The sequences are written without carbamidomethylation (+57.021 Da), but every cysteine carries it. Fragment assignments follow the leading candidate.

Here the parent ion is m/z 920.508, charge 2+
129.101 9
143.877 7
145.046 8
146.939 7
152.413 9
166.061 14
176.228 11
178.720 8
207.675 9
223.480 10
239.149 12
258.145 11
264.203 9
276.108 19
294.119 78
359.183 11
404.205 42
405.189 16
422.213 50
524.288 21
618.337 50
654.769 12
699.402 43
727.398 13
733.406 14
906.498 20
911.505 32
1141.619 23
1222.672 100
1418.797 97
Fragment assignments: 699.40 y7, 1222.67 y12, 1418.80 y14, 166.06 b1, 294.12 b2, 422.21 b3, 618.34 b5, 1141.62 b10, 733.41 b14^2+, 129.10 y1-H2O, 258.15 y2-H2O, 276.11 b2-H2O, 404.21 b3-H2O, 405.19 b3-NH3, 911.51 p-H2O^2+
Rank 1: [Formyl]-HQKPVPALNQPGGIVEK (tentative, 40%)
Precursor neutral mass: 1839.001 Da

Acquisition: Protein digestion was performed with trypsin. Precursors were fragmented using HCD; instrument: Q Exactive.